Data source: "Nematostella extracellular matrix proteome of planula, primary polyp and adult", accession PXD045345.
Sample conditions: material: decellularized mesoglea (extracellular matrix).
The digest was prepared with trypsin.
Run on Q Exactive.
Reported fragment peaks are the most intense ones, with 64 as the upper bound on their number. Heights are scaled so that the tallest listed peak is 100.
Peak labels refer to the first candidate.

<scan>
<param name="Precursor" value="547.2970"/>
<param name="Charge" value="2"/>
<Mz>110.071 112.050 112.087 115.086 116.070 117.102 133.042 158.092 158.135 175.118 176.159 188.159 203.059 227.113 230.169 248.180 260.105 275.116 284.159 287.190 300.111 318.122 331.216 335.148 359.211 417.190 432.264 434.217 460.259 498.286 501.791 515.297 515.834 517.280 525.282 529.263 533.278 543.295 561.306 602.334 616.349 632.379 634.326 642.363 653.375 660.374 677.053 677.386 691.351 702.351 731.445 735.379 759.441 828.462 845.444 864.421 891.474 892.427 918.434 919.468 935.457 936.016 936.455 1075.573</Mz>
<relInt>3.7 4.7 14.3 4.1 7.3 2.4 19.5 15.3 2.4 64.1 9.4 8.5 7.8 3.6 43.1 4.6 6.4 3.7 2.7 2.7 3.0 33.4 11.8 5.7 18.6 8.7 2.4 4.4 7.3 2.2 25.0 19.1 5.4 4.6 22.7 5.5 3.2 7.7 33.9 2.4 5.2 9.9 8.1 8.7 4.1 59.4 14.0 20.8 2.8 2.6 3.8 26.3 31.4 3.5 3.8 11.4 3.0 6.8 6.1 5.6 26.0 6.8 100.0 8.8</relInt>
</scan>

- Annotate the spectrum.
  [(112.087, "imm R-NH3"), (133.042, "imm C(cam)"), (158.092, "y1-NH3"), (175.118, "y1"), (230.169, "intact tag"), (260.105, "internal-VC(+57.02)"), (318.122, "y2-NH3"), (331.216, "a1"), (335.148, "y2"), (359.211, "b1"), (417.190, "y3-NH3"), (432.264, "a2"), (434.217, "y3"), (460.259, "b2"), (543.295, "b3-H2O"), (561.306, "b3"), (632.379, "a4"), (634.326, "y5"), (642.363, "b4-H2O"), (660.374, "b4"), (731.445, "a5"), (735.379, "y6"), (759.441, "b5"), (891.474, "a6"), (919.468, "b6")]

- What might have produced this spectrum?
  (+229.16)-ETTVVC(+57.02)R
Chance of being right: 0.99

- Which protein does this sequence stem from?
  Uncharacterized protein (NEMVEDRAFT_v1g217833, A7SUV6), residues 690 to 696.

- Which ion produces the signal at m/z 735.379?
  The peak at m/z 735.379 is the ion y6, which here means the last 6 residues (TTVVCR), charge 1+.

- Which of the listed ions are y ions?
  y1, y2, y3, y5 and y6.

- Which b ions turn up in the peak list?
  b1, b2, b3, b4, b5 and b6.